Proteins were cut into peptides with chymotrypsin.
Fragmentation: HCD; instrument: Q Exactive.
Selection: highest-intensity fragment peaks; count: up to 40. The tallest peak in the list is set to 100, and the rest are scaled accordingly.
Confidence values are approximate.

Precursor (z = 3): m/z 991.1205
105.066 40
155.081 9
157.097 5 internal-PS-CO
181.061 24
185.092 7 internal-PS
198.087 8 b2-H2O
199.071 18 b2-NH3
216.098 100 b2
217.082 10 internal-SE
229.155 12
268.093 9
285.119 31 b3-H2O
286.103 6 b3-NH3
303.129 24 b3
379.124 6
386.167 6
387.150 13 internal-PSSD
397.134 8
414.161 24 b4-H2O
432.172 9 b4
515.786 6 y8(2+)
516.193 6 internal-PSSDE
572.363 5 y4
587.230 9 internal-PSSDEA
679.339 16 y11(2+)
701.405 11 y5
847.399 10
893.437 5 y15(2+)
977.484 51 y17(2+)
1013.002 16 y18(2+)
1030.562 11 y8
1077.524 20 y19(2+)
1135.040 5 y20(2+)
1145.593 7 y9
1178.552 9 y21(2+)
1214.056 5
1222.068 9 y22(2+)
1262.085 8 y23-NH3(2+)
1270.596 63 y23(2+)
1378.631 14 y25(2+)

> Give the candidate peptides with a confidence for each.
SQSEPSSDEAPATAQQPDDLTDEQRRL (secure)

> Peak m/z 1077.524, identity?
m/z 1077.524 is assigned as y19(2+), that is, the last 19 residues (EAPATAQQPDDLTDEQRRL), charge 2+.